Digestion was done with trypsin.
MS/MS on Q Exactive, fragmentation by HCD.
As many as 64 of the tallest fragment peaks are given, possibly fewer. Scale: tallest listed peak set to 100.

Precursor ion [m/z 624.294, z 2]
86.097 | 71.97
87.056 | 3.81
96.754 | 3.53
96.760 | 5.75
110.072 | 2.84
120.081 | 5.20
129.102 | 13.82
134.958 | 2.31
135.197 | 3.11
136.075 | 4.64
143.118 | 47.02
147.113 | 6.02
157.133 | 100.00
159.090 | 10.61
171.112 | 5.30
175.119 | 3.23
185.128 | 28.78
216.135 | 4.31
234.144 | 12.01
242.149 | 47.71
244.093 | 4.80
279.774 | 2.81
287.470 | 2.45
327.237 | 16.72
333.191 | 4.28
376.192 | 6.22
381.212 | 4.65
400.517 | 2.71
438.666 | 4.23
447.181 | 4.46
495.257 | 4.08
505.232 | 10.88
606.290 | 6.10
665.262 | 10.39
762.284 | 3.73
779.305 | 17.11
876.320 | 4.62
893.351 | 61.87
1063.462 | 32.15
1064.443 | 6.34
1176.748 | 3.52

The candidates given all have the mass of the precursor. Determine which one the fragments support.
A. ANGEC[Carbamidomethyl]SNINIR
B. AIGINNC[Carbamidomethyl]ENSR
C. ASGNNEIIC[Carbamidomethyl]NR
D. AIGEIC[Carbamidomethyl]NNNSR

B; AIGINNC[Carbamidomethyl]ENSR. Match counts for b and y ions: 1 for A, 10 for B, 1 for C and 5 for D.

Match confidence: very strong
Fragment annotation:
m/z 86.097: L/I immonium
m/z 87.056: N immonium
m/z 143.118: int. IG-CO
m/z 157.133: a2
m/z 171.112: int. IG
m/z 175.119: y1
m/z 185.128: b2
m/z 242.149: b3
m/z 244.093: int. EN
m/z 376.192: y3
m/z 438.666: y7-NH3^2
m/z 447.181: y7^2
m/z 505.232: y4
m/z 665.262: y5
m/z 762.284: y6-NH3
m/z 779.305: y6
m/z 876.320: y7-NH3
m/z 893.351: y7
m/z 1063.462: y9